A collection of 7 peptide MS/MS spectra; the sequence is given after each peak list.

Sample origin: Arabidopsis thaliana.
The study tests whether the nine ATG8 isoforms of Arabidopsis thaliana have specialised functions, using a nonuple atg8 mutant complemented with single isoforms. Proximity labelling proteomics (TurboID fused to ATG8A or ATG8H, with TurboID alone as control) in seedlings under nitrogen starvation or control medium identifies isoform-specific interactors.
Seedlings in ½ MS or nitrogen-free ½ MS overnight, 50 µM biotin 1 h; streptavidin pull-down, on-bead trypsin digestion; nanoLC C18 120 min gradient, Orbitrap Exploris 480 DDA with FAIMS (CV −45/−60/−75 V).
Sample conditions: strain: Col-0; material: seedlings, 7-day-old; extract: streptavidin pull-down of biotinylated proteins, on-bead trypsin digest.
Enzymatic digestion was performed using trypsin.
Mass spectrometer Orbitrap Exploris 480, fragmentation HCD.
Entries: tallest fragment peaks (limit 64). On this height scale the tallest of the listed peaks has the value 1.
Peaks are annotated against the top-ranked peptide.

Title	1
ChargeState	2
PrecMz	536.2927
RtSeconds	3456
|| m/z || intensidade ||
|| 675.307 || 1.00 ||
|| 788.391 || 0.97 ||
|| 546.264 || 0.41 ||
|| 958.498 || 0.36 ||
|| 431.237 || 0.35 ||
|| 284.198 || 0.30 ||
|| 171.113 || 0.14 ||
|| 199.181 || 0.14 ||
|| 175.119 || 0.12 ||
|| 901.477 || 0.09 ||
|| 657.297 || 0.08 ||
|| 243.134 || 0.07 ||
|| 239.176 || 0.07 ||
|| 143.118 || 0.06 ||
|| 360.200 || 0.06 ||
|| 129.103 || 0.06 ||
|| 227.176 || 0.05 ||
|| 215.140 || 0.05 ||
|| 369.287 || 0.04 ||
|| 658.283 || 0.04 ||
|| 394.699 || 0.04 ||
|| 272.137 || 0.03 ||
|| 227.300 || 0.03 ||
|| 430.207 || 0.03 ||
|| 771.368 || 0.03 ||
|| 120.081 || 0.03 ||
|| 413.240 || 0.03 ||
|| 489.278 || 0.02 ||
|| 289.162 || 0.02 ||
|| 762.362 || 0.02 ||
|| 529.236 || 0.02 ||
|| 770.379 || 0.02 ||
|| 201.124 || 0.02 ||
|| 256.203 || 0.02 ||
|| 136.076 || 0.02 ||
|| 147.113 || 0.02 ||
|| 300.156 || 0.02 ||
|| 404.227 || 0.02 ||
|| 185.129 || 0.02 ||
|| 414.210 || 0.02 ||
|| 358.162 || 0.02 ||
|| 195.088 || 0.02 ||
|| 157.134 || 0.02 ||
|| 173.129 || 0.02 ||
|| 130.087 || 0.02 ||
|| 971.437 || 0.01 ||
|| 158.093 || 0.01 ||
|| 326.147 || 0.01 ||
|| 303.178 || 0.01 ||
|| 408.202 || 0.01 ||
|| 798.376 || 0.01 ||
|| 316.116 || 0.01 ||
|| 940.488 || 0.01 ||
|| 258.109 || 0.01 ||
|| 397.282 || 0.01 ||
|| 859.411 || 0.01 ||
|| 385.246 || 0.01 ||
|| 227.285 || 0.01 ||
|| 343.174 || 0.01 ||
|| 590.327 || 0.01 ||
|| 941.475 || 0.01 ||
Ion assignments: [(143.118, "a2"), (158.093, "y1-NH3"), (171.113, "b2"), (175.119, "y1"), (199.181, "II-CO internal"), (215.140, "IE-CO internal"), (227.176, "II internal"), (243.134, "IE internal"), (256.203, "a3"), (258.109, "DAA internal"), (272.137, "y2-NH3"), (284.198, "b3"), (289.162, "y2"), (316.116, "EDA internal"), (343.174, "y3-NH3"), (358.162, "IED internal"), (360.200, "y3"), (369.287, "a4"), (394.699, "y7++"), (397.282, "b4"), (413.240, "GIIE internal"), (414.210, "y4-NH3"), (431.237, "y4"), (529.236, "y5-NH3"), (546.264, "y5"), (657.297, "y6-H2O"), (658.283, "y6-NH3"), (675.307, "y6"), (770.379, "y7-H2O"), (771.368, "y7-NH3"), (788.391, "y7"), (901.477, "y8"), (940.488, "y9-H2O"), (941.475, "y9-NH3"), (958.498, "y9")]
Top candidate: LGIIEDAANR
Chance of being right: 0.99
Modifications: none

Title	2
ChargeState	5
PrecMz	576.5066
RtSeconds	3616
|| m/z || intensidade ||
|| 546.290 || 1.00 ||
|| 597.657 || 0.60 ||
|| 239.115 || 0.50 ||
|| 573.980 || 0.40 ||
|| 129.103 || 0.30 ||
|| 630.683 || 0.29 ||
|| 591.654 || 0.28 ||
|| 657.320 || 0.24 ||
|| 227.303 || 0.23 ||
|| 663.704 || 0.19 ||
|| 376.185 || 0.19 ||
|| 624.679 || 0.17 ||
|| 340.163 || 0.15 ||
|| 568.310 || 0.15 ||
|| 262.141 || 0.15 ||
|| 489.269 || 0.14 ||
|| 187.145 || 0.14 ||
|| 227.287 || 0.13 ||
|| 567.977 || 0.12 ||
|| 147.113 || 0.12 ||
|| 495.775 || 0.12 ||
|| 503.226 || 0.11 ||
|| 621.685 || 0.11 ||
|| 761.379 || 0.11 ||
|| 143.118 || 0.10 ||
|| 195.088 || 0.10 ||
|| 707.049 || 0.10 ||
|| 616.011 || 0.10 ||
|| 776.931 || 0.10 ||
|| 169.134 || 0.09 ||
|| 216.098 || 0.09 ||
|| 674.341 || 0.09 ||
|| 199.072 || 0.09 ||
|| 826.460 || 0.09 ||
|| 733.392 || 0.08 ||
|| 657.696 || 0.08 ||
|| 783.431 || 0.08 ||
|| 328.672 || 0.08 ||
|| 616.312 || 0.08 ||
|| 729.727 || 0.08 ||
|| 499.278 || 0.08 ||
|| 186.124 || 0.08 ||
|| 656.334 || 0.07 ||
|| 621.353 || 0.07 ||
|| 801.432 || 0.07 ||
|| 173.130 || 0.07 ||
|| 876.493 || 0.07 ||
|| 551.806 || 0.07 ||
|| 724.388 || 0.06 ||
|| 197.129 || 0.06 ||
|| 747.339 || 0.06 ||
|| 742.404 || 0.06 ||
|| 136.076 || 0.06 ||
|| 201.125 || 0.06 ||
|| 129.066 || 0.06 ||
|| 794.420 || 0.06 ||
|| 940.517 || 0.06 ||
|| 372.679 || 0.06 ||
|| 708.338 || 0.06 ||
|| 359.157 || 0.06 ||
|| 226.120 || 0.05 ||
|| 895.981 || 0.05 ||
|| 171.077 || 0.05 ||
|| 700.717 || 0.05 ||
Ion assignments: [(129.103, "y1-H2O"), (136.076, "Imm-Y"), (147.113, "y1"), (169.134, "PV-CO internal"), (173.130, "VT-CO internal"), (186.124, "GK internal"), (197.129, "PV internal"), (201.125, "VT internal"), (216.098, "TN internal"), (239.115, "b2"), (262.141, "y2"), (328.672, "y6-H2O++"), (340.163, "b3"), (359.157, "y3-NH3"), (372.679, "y7-NH3++"), (376.185, "y3"), (489.269, "y4"), (499.278, "b9++"), (503.226, "b4"), (546.290, "y5"), (573.980, "b16+++"), (597.657, "b17+++"), (616.312, "b5"), (630.683, "b18+++"), (656.334, "y6-H2O"), (657.320, "y6-NH3"), (663.704, "b19+++"), (733.392, "b14-H2O++"), (742.404, "b14++"), (761.379, "y7"), (801.432, "b7"), (895.981, "b17++")]
Top candidate: THTYIGKPVVTNATVHAVVESQGLNDK
Chance of being right: 0.99
Modifications: none

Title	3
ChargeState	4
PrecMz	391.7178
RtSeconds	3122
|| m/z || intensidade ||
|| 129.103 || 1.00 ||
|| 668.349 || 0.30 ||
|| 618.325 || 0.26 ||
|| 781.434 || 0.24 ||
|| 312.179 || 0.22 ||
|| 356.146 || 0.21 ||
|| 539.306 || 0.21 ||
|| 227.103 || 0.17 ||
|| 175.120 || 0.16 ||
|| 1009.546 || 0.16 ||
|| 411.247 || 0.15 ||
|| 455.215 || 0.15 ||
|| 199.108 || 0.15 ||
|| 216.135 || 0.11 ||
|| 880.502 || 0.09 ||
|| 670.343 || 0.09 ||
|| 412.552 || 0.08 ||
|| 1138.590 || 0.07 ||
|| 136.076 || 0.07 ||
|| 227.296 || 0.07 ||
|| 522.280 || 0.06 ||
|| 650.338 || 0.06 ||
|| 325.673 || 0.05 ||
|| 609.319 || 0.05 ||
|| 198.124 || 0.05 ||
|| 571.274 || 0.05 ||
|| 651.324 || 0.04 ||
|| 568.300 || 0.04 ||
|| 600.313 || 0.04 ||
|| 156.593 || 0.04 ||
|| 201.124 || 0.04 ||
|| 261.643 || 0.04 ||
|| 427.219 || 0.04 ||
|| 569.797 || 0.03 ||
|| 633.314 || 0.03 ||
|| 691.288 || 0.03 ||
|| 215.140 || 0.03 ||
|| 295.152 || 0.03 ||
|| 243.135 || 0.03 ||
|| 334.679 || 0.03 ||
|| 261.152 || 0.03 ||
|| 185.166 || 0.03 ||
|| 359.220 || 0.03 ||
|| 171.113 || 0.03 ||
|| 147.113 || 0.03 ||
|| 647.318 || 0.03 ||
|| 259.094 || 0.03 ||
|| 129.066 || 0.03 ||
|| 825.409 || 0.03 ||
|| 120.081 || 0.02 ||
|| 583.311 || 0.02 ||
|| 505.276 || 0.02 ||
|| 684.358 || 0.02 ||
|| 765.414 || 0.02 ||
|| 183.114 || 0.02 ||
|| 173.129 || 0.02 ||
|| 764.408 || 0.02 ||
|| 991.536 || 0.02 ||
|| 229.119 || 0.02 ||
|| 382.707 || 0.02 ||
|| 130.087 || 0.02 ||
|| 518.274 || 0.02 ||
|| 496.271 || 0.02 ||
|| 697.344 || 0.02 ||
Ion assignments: [(156.593, "y2++"), (173.129, "a2"), (175.120, "y1"), (183.114, "b2-H2O"), (198.124, "SK-H2O internal"), (199.108, "PE-CO internal"), (201.124, "b2"), (215.140, "LE-CO internal"), (216.135, "SK internal"), (227.103, "PE internal"), (229.119, "EV internal"), (243.135, "LE internal"), (259.094, "EE internal"), (261.152, "y6+++"), (261.643, "y4-NH3++"), (295.152, "y2-NH3"), (312.179, "y2"), (325.673, "y5-H2O++"), (334.679, "y5++"), (356.146, "PEE internal"), (382.707, "y6-NH3++"), (411.247, "y3"), (412.552, "y10+++"), (455.215, "PEEV internal"), (496.271, "y8-H2O++"), (505.276, "y8++"), (522.280, "y4-NH3"), (539.306, "y4"), (568.300, "b10-H2O++"), (569.797, "y9++"), (609.319, "y10-H2O++"), (618.325, "y10++"), (650.338, "y5-H2O"), (651.324, "y5-NH3"), (668.349, "y5"), (684.358, "b6"), (697.344, "PEEVLE internal"), (764.408, "y6-NH3"), (765.414, "b7-H2O"), (781.434, "y6"), (880.502, "y7"), (991.536, "y8-H2O"), (1009.546, "y8"), (1138.590, "y9")]
Top candidate: LSKPEEVLEQVHR
Chance of being right: 0.99
Modifications: none

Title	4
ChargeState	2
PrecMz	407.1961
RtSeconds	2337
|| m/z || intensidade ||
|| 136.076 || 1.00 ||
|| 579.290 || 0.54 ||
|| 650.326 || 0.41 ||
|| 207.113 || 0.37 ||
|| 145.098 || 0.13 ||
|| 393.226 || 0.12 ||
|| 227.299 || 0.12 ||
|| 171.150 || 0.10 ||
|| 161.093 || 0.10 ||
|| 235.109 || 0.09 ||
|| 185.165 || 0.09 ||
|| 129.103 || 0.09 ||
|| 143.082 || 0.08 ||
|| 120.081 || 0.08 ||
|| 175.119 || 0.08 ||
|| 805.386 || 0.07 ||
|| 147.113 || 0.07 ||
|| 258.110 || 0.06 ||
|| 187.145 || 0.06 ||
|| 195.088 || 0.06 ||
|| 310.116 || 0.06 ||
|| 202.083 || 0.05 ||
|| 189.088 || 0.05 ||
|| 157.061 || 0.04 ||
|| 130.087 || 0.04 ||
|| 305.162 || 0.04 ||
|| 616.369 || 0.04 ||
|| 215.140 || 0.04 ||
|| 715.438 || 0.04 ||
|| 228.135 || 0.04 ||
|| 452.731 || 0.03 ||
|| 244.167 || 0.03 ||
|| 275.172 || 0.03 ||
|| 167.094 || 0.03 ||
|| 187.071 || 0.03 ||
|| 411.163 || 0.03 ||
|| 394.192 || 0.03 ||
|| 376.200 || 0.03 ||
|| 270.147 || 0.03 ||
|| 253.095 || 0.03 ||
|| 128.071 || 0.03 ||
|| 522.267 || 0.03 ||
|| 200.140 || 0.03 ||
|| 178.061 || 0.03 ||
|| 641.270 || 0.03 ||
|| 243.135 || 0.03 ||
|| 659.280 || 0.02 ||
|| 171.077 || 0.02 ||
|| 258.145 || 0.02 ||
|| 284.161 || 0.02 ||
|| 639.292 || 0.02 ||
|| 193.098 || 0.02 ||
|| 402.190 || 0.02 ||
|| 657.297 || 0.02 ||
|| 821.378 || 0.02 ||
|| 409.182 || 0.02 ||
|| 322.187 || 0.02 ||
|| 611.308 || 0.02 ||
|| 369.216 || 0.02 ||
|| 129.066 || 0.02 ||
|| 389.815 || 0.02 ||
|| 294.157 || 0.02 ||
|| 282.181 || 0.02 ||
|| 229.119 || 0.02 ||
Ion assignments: [(120.081, "Imm-F"), (129.066, "AG internal"), (136.076, "Imm-Y"), (175.119, "y1"), (187.071, "GE internal"), (207.113, "a2"), (235.109, "b2"), (258.110, "AGE internal"), (305.162, "y2-NH3"), (322.187, "y2"), (376.200, "y3-NH3"), (393.226, "y3"), (522.267, "y4"), (579.290, "y5"), (650.326, "y6")]
Top candidate: YAGEAFR
Chance of being right: 0.99
Modifications: none

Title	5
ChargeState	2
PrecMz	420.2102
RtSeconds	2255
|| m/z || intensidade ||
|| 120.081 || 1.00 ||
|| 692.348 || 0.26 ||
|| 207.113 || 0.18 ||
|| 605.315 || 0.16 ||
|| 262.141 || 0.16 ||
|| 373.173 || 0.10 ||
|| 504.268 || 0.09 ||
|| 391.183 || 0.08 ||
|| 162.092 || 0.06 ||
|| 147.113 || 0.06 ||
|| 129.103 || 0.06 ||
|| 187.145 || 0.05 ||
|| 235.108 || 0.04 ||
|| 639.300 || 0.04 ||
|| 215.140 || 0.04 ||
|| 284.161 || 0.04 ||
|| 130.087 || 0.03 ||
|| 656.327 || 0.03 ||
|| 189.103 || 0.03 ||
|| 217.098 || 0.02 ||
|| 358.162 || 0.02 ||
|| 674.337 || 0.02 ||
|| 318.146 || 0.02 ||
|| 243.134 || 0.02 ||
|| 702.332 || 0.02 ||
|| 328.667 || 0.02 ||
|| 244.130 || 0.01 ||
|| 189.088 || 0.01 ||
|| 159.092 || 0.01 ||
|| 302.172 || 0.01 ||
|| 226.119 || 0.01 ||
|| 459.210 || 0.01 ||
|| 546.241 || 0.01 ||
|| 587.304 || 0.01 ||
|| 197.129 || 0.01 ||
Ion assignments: [(120.081, "Imm-F"), (129.103, "y1-H2O"), (130.087, "y1-NH3"), (147.113, "y1"), (187.145, "TL-CO internal"), (189.088, "ST internal"), (197.129, "TL-H2O internal"), (207.113, "a2"), (215.140, "TL internal"), (217.098, "b2-H2O"), (235.108, "b2"), (243.134, "LE internal"), (244.130, "y2-H2O"), (262.141, "y2"), (284.161, "STL-H2O internal"), (302.172, "STL internal"), (318.146, "b3-H2O"), (358.162, "LED internal"), (373.173, "y3-H2O"), (391.183, "y3"), (459.210, "TLED internal"), (504.268, "y4"), (587.304, "y5-H2O"), (605.315, "y5"), (674.337, "y6-H2O"), (692.348, "y6")]
Top candidate: FSTLEDK
Chance of being right: 0.99
Modifications: none

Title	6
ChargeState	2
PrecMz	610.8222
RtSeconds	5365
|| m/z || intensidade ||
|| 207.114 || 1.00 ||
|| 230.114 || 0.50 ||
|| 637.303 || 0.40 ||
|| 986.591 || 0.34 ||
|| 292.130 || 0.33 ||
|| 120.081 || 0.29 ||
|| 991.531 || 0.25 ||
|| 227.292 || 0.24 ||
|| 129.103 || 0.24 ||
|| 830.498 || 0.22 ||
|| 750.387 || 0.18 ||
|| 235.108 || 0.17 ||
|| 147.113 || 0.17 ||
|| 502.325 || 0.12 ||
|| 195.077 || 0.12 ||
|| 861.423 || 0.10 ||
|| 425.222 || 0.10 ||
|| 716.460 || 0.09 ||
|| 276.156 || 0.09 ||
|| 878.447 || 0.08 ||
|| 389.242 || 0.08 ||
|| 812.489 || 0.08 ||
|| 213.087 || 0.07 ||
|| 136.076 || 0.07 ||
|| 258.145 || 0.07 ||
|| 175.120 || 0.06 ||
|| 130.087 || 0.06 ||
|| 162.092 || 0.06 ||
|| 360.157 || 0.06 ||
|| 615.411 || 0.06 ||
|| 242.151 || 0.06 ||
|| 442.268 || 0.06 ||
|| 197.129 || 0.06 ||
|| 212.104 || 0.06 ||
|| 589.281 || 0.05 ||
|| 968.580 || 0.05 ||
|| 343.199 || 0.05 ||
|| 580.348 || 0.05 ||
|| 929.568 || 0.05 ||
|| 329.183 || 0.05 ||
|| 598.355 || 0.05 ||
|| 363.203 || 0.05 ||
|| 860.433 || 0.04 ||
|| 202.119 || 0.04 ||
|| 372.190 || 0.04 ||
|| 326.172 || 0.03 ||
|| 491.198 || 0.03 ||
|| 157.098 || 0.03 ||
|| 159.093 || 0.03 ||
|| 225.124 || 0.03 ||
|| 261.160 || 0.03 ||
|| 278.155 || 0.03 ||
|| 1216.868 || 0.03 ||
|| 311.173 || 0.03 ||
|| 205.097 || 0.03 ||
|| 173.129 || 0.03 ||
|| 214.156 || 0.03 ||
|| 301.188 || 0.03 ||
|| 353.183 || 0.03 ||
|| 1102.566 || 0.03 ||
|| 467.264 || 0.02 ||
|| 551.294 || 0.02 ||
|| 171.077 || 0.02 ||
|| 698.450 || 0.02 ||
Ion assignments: [(120.081, "Imm-F"), (129.103, "y1-H2O"), (130.087, "y1-NH3"), (147.113, "y1"), (202.119, "a2"), (212.104, "b2-H2O"), (213.087, "b2-NH3"), (230.114, "b2"), (278.155, "y2"), (326.172, "b3-NH3"), (343.199, "b3"), (360.157, "PDF internal"), (425.222, "y3"), (491.198, "PDFM internal"), (551.294, "y9-H2O++"), (637.303, "y5"), (750.387, "y6"), (860.433, "y7-H2O"), (861.423, "y7-NH3"), (878.447, "y7"), (991.531, "y8"), (1102.566, "y9-NH3")]
Top candidate: TQIQLPDFMK
Chance of being right: 0.99
Modifications: none

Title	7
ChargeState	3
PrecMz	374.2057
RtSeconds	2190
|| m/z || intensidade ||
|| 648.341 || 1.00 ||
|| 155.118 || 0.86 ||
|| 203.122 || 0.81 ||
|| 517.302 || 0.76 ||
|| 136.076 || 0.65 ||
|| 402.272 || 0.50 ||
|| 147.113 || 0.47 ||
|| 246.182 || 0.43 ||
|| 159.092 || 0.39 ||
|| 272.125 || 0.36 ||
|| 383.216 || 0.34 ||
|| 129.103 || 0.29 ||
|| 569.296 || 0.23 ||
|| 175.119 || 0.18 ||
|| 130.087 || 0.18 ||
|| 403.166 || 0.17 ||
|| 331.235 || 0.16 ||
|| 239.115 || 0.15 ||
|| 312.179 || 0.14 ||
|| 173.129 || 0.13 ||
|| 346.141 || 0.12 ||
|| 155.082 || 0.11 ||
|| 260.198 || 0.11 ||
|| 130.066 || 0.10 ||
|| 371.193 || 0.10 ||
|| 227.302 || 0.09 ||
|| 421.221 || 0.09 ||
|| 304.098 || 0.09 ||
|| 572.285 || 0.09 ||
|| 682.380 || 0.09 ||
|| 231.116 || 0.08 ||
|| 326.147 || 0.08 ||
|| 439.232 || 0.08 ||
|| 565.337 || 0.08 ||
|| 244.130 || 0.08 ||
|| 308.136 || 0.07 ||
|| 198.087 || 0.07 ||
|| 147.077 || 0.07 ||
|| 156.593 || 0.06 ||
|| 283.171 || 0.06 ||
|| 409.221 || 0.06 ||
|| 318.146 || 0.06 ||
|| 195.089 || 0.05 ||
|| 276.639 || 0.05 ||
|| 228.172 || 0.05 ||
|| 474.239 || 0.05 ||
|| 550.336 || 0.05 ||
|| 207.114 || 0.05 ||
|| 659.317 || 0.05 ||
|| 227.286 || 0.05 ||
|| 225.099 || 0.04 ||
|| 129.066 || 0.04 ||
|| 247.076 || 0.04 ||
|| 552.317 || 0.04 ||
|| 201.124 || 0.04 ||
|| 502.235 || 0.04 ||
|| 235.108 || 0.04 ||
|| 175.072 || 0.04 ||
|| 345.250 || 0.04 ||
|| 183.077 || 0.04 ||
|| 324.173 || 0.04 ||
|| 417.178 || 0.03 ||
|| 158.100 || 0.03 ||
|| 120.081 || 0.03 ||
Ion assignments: [(156.593, "y2++"), (159.092, "Imm-W"), (175.119, "y1"), (239.115, "b2"), (276.639, "y4-NH3++"), (308.136, "b3-H2O"), (312.179, "y2"), (326.147, "b3"), (383.216, "y3"), (421.221, "b4-H2O"), (439.232, "b4"), (552.317, "b5"), (569.296, "y4"), (682.380, "y5")]
Top candidate: THSILWAHR
Chance of being right: 0.99
Modifications: none